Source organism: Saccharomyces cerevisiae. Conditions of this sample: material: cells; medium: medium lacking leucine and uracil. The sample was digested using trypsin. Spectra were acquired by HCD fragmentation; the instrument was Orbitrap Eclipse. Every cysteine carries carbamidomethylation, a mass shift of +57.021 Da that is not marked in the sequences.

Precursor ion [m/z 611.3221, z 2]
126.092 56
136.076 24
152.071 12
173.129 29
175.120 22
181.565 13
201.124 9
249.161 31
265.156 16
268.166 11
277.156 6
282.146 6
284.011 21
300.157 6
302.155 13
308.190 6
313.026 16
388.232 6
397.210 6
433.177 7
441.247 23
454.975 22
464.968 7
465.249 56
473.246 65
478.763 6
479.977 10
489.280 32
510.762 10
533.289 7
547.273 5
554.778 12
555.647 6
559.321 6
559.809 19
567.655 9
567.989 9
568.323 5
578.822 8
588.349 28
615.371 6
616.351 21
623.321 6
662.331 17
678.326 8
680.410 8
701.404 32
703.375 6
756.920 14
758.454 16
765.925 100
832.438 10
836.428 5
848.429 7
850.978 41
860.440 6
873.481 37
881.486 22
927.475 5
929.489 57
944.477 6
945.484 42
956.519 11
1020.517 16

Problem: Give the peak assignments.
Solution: y1 = 175.120; y5 = 678.326; y6 = 848.429; y7 = 945.484; y7²⁺ = 473.246; y8²⁺ = 554.778; b2 = 277.156; y7-CH4SO = 881.486; y7-H2O = 927.475; y7-CH4SO²⁺ = 441.247; a2 = 249.161; imm. K(ac)-NH3 = 126.092; imm. Y = 136.076

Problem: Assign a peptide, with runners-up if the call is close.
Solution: IYPK(+42.01)EM(+15.99)LNR, very high, 98%

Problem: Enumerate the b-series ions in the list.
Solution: b2.

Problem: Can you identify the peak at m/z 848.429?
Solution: The m/z 848.429 peak is y6, meaning the last 6 residues (KEMLNR), charge 1+.

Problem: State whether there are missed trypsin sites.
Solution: Missed sites: 0.